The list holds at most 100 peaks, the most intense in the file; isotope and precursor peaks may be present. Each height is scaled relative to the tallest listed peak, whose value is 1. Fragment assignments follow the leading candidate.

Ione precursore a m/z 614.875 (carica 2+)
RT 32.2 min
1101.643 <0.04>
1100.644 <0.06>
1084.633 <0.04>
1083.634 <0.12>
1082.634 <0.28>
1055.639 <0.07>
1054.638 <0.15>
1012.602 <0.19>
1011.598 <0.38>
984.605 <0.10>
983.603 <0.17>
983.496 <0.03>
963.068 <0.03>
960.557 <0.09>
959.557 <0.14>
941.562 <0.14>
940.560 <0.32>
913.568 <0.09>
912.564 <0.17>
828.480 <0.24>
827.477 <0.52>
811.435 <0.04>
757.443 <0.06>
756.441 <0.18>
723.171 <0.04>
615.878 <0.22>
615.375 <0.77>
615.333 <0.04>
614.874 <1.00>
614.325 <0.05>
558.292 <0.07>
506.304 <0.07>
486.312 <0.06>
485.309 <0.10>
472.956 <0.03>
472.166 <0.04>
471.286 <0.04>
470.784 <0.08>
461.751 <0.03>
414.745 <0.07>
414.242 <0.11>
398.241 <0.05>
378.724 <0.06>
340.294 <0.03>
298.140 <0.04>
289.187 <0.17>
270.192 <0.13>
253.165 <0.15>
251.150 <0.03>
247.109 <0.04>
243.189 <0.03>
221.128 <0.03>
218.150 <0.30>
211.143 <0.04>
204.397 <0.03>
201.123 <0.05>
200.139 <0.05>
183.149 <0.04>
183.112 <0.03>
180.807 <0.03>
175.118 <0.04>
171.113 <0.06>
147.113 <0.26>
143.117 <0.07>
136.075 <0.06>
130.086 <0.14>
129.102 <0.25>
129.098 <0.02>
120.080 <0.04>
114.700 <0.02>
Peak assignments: [(147.113, "y1 +K"), (218.150, "y2 +A"), (289.187, "y3 +A"), (959.557, "y9"), (270.192, "b2 +LR"), (756.441, "b6"), (378.724, "b6²⁺"), (827.477, "b7 +A"), (414.242, "b7²⁺"), (940.560, "b8 +I"), (470.784, "b8²⁺"), (1011.598, "b9 +A"), (506.304, "b9²⁺"), (1082.634, "b10 +A"), (129.102, "y1-H2O"), (130.086, "y1-NH3"), (200.139, "y2-H2O"), (201.123, "y2-NH3"), (253.165, "b2-NH3"), (912.564, "a8"), (983.603, "a9"), (1054.638, "a10"), (614.874, "p²⁺"), (183.149, "internal PI-CO"), (211.143, "internal PI"), (558.292, "internal PIFEA"), (120.080, "immonium F"), (414.745, "b7²⁺ iso1"), (471.286, "b8²⁺ iso1"), (615.375, "p²⁺ iso1"), (615.878, "p²⁺ iso2"), (757.443, "b6 iso1"), (828.480, "b7 iso1"), (913.568, "a8 iso1"), (941.562, "b8 iso1"), (960.557, "y9 iso1"), (984.605, "a9 iso1"), (1012.602, "b9 iso1"), (1055.639, "a10 iso1"), (1083.634, "b10 iso1"), (1084.633, "b10 iso2")]
Best match: LRPIFEAIAAK
Confidence: confident, 99%
Elemental formula: C58H97N15O14 | Bonds covered: 6 of 10 | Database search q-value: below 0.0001 | From protein: 6-phosphogluconate dehydrogenase, decarboxylating (Fjoh_4799, A5FAH3) | Residues: 153-163 | Organism: Flavobacterium johnsoniae | Neutral mass: 1227.735 Da | Order not shown by the fragments: L1-R2, P3-E6

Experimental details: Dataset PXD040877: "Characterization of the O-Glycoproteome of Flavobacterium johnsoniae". The sample is from Flavobacterium johnsoniae UW101. The sample: strain: UW101; extract: SDS-PAGE gel bands, trypsin digest. Cleavage enzyme: trypsin. Instrument = Orbitrap Fusion Lumos.